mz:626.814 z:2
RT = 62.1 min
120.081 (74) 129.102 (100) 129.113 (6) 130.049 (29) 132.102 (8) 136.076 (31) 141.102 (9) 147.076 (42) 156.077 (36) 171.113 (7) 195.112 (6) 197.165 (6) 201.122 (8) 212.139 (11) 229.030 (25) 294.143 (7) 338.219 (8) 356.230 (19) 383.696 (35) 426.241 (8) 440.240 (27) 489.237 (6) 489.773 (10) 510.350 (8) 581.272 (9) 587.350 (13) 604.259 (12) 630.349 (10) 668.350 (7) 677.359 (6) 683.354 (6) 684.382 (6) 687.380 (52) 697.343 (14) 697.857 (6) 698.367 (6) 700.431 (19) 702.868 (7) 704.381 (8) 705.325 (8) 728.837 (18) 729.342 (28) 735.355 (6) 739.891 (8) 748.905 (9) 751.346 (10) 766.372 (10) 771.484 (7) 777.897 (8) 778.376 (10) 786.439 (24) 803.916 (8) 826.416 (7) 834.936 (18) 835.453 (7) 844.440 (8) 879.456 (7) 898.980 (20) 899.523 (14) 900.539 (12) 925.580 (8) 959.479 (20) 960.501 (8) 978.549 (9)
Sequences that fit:
1. KVQPYLDDFQ - very likely, 90%
Formula: C58H85N13O18
Share of listed intensity explained: 24%
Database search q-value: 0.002
From protein: Apolipoprotein A-I (APOA1, P02647)
Location: 120-129
Organism: Homo sapiens
Stretches of unproven order: K1-Q3, P4-D8
Fragment matches: 120.08 = F immonium | 147.08 = y1+ | 136.08 = Y immonium | 130.05 = y1-NH3+ | 959.48 = b8+ | 356.23 = b3+ | 604.26 = internal PYLDD | 338.22 = b3-H2O+ | 294.14 = y2+

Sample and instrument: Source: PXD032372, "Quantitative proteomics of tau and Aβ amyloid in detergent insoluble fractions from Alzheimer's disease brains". Species sampled: Homo sapiens. Sample conditions: material: frontal cortex; clinical group: Alzheimer's disease. Digestion was done with Lys-N. Acquired on Orbitrap Eclipse with HCD.